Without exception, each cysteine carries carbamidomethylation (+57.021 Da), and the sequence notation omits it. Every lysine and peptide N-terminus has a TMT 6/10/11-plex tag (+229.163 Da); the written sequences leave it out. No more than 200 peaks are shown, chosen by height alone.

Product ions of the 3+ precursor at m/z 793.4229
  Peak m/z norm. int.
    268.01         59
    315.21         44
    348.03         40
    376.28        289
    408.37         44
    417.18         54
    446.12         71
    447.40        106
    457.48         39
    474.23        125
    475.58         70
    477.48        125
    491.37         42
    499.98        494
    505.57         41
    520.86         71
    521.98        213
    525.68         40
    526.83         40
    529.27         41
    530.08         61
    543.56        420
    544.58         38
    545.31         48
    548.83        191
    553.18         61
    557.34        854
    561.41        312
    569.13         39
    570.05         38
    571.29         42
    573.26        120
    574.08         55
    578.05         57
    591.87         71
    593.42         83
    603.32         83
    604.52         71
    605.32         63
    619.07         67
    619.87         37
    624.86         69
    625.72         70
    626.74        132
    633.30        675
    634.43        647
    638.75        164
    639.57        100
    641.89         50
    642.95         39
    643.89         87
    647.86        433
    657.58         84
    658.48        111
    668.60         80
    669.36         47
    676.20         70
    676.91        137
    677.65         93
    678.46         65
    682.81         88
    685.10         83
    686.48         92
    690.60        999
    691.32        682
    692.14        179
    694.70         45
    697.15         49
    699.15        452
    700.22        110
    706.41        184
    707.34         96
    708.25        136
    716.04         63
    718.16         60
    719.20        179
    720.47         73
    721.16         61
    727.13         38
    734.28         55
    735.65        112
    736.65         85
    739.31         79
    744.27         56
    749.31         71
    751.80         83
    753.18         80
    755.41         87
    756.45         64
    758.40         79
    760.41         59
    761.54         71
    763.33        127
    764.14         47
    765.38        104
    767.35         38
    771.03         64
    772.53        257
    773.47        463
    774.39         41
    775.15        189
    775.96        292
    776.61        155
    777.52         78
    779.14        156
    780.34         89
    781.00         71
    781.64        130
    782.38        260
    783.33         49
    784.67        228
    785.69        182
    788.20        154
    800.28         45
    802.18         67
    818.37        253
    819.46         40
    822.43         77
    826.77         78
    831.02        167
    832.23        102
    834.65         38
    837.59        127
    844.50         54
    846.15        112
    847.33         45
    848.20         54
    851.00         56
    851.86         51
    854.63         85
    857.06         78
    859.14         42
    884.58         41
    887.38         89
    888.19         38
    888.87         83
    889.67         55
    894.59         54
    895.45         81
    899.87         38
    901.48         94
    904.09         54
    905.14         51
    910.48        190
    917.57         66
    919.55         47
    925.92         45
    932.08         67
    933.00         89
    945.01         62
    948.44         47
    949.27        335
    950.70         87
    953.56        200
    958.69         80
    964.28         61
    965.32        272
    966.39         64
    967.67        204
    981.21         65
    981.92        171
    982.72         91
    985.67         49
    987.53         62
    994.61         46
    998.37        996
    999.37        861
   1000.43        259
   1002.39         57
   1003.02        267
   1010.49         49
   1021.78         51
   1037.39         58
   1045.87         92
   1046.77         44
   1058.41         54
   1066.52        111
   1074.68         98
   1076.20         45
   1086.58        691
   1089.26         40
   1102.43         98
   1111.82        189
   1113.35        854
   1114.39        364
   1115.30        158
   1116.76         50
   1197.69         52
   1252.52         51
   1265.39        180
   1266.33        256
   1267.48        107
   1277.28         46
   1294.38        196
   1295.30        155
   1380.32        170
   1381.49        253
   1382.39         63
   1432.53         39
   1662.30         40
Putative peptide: QSGTPPGMGAPGIPGASIVGGAGGR
Assignment confidence: 0.99
Mods: only the fixed ones | Formula: C98[13C]4H169N30[15N]O32S | Calculated monoisotopic mass: 2377.2375 Da | Error: +3.9 ppm | Explained intensity: 25% | Cleavages seen: 8 of 24 | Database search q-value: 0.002 | From protein: RAB11-binding protein RELCH (Relch, Q148V7) | Residues: 140-164 | Organism: Mus musculus | Order taken from the database: Q1-S2, G3-T4, P5-A10, P11-I13, G15-A16, S17-I18, V19-G24
What each peak is:
m/z 474.23: y6 or a3
m/z 499.98: y12^2
m/z 557.34: b10^2
m/z 573.26: y7
m/z 574.08: y7+i
m/z 603.32: b4
m/z 633.30: y15^2
m/z 690.60: b13^2
m/z 773.47: y9
m/z 774.39: y9+i
m/z 888.87: y21^2
m/z 901.48: y11
m/z 967.67: y23^2
m/z 998.37: y12
m/z 1102.43: b24^2
m/z 1113.35: b10
m/z 1114.39: b10+i
m/z 1265.39: y15

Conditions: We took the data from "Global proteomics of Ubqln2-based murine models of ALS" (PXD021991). Species in the dataset: Homo sapiens and Mus musculus. The study asks how loss or mutation of the proteasome shuttle UBQLN2, linked to familial ALS/FTD, changes the proteome of mouse neural tissue. This dataset is one TMT10-plex of hippocampus from Ubqln2 knockout and wild-type littermate male mice. It was split into 12 high-pH reversed-phase fractions, each analysed by SPS-MS3. Sample conditions: material: hippocampus; tmt channels: Ubqln2 knockout and wild type littermates mixed; method: TMT10-plex SPS-MS3, Orbitrap Fusion; fraction: 7. Protein cleavage by trypsin. The spectra were recorded with CID fragmentation. Fragments were measured at unit resolution, so match them within 0.5 m/z.